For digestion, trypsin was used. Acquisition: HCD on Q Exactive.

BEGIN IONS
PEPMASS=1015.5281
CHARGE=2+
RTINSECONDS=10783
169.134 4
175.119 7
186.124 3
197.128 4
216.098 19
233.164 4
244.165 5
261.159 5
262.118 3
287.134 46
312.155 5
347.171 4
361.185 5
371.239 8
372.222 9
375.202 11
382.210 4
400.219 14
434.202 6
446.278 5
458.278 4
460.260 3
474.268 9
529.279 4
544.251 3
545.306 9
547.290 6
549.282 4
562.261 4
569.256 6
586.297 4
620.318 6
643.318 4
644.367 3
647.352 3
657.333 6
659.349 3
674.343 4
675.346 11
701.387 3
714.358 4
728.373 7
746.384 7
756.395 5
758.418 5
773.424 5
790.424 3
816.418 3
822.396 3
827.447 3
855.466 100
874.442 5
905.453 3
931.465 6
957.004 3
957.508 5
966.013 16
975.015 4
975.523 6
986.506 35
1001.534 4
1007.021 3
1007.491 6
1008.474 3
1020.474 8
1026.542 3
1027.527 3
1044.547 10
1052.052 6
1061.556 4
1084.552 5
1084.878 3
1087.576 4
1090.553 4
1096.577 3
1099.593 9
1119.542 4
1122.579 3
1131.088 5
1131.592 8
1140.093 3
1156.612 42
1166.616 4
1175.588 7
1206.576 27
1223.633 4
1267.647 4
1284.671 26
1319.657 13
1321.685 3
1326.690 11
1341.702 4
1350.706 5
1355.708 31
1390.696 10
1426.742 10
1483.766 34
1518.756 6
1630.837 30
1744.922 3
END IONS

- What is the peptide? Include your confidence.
  SQAIFGAAQGLMPGGVSSPVR
Conf.: very strong

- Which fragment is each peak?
  m/z 175.119: y1
m/z 371.239: y3
m/z 545.306: y5
m/z 644.367: y6
m/z 701.387: y7
m/z 758.418: y8
m/z 855.466: y9
m/z 986.506: y10
m/z 1099.593: y11
m/z 1156.612: y12
m/z 1284.671: y13
m/z 1355.708: y14
m/z 1426.742: y15
m/z 1483.766: y16
m/z 1630.837: y17
m/z 216.098: b2
m/z 287.134: b3
m/z 400.219: b4
m/z 547.290: b5
m/z 675.346: b7
m/z 746.384: b8
m/z 874.442: b9
m/z 931.465: b10
m/z 1044.547: b11
m/z 1175.588: b12
m/z 1267.647: y13-NH3
m/z 382.210: b4-H2O
m/z 529.279: b5-H2O
m/z 586.297: b6-H2O
m/z 657.333: b7-H2O
m/z 728.373: b8-H2O
m/z 1026.542: b11-H2O
m/z 1027.527: b11-NH3
m/z 372.222: a4
m/z 647.352: a7
m/z 1007.021: p-NH3^2+
m/z 169.134: PV-CO internal
m/z 197.128: PV internal
m/z 233.164: IF-CO internal
m/z 261.159: IF internal
m/z 347.171: FGAA internal